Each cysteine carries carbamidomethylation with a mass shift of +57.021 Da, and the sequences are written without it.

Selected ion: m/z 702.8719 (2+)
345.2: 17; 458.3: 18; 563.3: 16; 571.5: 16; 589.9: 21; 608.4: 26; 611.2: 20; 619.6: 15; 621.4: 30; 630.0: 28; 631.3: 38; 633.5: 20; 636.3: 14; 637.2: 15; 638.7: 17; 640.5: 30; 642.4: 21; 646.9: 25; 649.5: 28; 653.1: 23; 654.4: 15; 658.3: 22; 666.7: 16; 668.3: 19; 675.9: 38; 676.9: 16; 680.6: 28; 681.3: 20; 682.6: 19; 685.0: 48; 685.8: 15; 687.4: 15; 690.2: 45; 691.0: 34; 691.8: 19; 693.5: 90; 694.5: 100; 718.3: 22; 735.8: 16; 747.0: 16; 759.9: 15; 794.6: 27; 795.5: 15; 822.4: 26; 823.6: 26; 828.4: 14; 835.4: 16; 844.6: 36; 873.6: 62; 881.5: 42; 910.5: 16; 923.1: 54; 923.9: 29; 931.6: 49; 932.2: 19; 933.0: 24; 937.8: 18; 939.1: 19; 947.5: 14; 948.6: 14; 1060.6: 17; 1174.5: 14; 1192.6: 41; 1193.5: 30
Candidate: VLDDDEFLLLGR (0.99)
Calculated mass: 1403.7296 Da | Mass error: -0.3 ppm | Backbone bonds with an ion: 5 of 11 | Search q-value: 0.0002 | Source protein: 4-hydroxy-tetrahydrodipicolinate synthase (KP509_16G041200, A0A8T2T3Y5) | Measured neutral mass: 1403.729 Da
Peak assignments: y3 at 345.2; y4 at 458.3; y5 at 571.5; y6 at 718.3; y10 at 1192.6; b6 at 687.4; b8 at 947.5; b9 at 1060.6; precursor-H2O 2+ at 693.5; y10 isotope at 1193.5

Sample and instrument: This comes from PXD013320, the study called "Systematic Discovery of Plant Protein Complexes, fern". The biological source of the sample is Ceratopteris richardii. The sample: run type: fraction series; material: frond extract; extract: native extract, size exclusion chromatography. Digestion of the proteins employed trypsin. Spectra from Orbitrap Fusion. Low-resolution MS/MS; allow 0.5 m/z on fragment masses.